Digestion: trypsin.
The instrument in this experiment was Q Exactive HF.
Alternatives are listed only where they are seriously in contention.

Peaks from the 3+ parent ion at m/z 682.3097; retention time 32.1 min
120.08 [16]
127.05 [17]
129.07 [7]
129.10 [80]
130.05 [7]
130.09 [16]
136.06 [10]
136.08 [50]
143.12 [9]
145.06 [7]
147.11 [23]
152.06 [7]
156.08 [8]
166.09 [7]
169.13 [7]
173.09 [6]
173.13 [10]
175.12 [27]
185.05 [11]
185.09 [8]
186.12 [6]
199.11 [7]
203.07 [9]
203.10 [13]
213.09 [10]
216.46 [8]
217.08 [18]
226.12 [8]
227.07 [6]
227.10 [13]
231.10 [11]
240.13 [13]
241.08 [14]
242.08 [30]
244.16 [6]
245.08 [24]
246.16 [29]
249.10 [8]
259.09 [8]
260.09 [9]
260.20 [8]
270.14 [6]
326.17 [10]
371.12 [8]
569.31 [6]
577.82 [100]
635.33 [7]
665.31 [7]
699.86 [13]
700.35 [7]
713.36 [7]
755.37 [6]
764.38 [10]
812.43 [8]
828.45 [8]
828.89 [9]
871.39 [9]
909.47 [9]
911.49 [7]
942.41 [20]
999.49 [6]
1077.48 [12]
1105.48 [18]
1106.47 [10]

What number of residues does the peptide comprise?
It contains 18 residues.

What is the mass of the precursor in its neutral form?
The expression (m/z − 1.00728) × 3 evaluates to 2043.907 Da.

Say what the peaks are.
b2-H2O 127.05, b2 145.06, y1 175.12, b3-H2O 242.08, y2 246.16, b3 260.09, PEV internal 326.17, b4-H2O 371.12, y10-NH3^2 569.31, y10^2 577.82, y11^2 635.33, y12^2 699.86, y6-NH3 713.36, y13-H2O^2 755.37, y13^2 764.38, y7-NH3 812.43, y14^2 828.89, y16-NH3^2 942.41

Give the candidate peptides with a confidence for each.
GSDEEEEDPEVVAQREAR (very high, 99%)

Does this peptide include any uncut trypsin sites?
Cleavage did not occur after R15; the total is 1.

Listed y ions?
y1, y2, y10, y11, y12, y13 and y14.

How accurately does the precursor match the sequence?
The calculated m/z equals 682.3066; accordingly, the error equals +4.5 ppm.

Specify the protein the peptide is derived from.
Elongation factor 1-beta (ALT_8136, A0AAN4PQ97, Aspergillus lentulus), residues 108 to 125 (other genes whose proteins hold it: 4).